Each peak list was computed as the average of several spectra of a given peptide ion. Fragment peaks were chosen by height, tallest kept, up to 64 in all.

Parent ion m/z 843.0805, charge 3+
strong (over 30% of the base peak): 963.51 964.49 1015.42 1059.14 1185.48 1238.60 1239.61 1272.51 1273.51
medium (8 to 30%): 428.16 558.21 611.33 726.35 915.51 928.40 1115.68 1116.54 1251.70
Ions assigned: 611.33 = y5, 726.35 = y6, 915.51 = y17(2+), 928.40 = y8, 1015.42 = y9, 1059.14 = y20(2+), 1115.68 = y21(2+), 1185.48 = y11, 1272.51 = y12, 1273.51 = y12 13C
Plausible peptides:
1. IALLSAENESNISGISSDDQAQHK | fairly confident, 90%
Mods: none; Chemical formula: C104H171N31O42; Theoretical neutral mass: 2526.2198 Da; Bond coverage: 9 of 23

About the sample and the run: The origin of the sample is Zea mays. Ion dissociation was performed by HCD. Fragments were measured at unit resolution, so match them within 0.5 m/z.